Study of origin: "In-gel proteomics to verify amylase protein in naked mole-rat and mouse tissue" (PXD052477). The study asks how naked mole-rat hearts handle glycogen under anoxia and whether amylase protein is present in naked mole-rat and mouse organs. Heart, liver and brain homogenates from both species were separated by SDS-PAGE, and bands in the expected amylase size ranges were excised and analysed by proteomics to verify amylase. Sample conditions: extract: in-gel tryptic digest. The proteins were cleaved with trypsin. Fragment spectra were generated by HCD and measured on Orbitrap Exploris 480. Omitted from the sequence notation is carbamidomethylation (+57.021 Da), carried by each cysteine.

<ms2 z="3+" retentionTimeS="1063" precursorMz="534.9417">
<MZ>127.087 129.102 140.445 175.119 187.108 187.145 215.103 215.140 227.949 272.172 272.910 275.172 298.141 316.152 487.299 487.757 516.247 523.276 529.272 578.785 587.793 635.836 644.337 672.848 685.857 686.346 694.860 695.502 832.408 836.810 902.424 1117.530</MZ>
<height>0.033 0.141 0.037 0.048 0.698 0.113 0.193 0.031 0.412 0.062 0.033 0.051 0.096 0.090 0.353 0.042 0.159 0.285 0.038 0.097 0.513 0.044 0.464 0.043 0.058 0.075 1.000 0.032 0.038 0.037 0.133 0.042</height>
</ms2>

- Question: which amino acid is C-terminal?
  It is arginine (R).

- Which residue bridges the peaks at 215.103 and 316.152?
  The residue matching the gap of 101.049 is threonine (T), residue mass 101.048.

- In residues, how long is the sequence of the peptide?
  Residues: 14.

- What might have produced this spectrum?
  * DVTLEASREN(+0.98)SKPR [0.98]

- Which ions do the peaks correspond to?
  m/z 694.860: y12(2+)
m/z 187.108: a2
m/z 587.793: y10(2+)
m/z 644.337: y11(2+)
m/z 487.299: y4
m/z 523.276: y9(2+)
m/z 215.103: b2
m/z 187.145: internal TL-CO
m/z 578.785: y10-H2O(2+)
m/z 298.141: b3-H2O
m/z 316.152: b3
m/z 686.346: y12-NH3(2+)
m/z 272.172: y2
m/z 685.857: y12-H2O(2+)
m/z 175.119: y1
m/z 487.757: y8(2+)
m/z 529.272: precursor-NH3(3+)
m/z 215.140: internal TL

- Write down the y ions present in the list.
  y1, y2, y4, y8, y9, y10, y11 and y12.